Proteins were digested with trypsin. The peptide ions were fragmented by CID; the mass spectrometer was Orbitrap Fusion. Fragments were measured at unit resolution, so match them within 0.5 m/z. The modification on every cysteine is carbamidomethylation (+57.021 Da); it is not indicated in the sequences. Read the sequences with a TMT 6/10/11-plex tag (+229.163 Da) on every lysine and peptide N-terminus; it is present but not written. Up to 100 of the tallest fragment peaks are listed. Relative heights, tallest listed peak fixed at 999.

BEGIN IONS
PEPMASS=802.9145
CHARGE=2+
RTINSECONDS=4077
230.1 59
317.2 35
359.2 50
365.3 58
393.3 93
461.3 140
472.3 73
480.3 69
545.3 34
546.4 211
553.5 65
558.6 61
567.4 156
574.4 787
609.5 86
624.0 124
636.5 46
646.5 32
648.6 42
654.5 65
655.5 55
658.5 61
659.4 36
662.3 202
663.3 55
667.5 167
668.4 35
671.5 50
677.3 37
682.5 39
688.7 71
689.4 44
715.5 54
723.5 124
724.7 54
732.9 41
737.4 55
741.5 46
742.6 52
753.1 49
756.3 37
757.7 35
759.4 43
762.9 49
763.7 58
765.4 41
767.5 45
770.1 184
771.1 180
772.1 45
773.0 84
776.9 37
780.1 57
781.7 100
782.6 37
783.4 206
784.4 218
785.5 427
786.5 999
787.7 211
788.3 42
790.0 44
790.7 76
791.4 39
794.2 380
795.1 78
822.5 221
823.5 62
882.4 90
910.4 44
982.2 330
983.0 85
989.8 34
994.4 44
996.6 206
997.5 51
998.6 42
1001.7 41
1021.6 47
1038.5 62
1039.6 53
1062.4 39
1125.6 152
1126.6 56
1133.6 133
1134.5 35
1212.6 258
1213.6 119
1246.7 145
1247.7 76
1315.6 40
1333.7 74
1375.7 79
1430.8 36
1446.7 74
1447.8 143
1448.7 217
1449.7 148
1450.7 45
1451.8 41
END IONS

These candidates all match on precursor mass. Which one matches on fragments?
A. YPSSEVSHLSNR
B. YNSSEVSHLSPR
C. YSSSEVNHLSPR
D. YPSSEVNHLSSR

Best fit: C

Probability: 0.99
Marked peaks: 794.2 = parent-H2O^2+ | 1212.6 = y11 | 822.5 = y7 | 783.4 = b5 | 996.6 = b7 | 667.5 = b10^2+ | 567.4 = b3 or b8^2+ | 1125.6 = y10 | 1246.7 = b9 | 1133.6 = b8 | 624.0 = b9^2+ | 723.5 = y6 | 1213.6 = y11 13C | 393.3 = b1 | 882.4 = b6 | 609.5 = y5 | 1247.7 = b9 13C | 1333.7 = b10 | 472.3 = y4 | 480.3 = b2 | 823.5 = y7 13C | 1038.5 = y9 | 365.3 = a1 | 1126.6 = y10 13C | 997.5 = b7 13C | 359.2 = y3 | 636.5 = b4-H2O | 765.4 = b5-H2O | 1315.6 = b10-H2O | 1430.8 = b11 | 1134.5 = b8 13C